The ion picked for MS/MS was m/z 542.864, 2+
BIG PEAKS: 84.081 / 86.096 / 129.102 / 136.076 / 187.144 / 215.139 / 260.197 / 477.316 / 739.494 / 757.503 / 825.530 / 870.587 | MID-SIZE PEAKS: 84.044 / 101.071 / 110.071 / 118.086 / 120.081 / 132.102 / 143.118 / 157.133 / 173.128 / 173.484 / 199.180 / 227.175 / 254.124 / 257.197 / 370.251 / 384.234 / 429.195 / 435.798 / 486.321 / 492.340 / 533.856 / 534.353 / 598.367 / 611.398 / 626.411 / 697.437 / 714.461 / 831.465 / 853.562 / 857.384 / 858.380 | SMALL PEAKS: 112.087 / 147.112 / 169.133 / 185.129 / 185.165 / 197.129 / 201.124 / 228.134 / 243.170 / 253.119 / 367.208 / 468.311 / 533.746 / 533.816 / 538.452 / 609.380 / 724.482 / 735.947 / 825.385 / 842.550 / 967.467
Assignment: TLLNRVKKL [0.99]
Mods: none | Chemical formula: C49H93N15O12 | Calculated mass: 1083.7128 Da | Source protein: Phosphatidylserine lipase ABHD16A (ABHD16A, O95870) | Protein positions: 195-203 | Precursor neutral mass: 1083.713 Da | Order not fixed by the main ion series: N4-R5
Fragment annotation:
* 84.08 = imm(K-NH3)
* 86.10 = imm(L/I)
* 112.09 = imm(R-NH3)
* 132.10 = y1
* 187.14 = a2
* 197.13 = b2-H2O
* 199.18 = internal-LL-CO
* 215.14 = b2
* 227.18 = internal-LL
* 228.13 = internal-LN
* 243.17 = y2-NH3
* 257.20 = internal-KK
* 260.20 = y2
* 384.23 = internal-LNR
* 435.80 = y7++
* 468.31 = b8-H2O++
* 477.32 = b8++
* 492.34 = y8++
* 533.86 = parent-H2O++
* 534.35 = parent-NH3++
* 598.37 = b5
* 697.44 = b6
* 757.50 = y6
* 825.53 = b7
* 853.56 = y7-NH3
* 870.59 = y7

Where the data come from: The sample originates from Homo sapiens. The sample: run type: fraction series; strain: SK-N-MC expressing HLA-A*02:01; material: cells; health: Ewing sarcoma; treatment: interferon gamma; dose: 100 IU/mL; time: 24 h; extract: HLA class I peptides (bb7.2 immunoprecipitation); fraction: 9. Measurement was carried out with no protease digestion. Acquisition details: instrument Orbitrap Fusion, fragmentation HCD.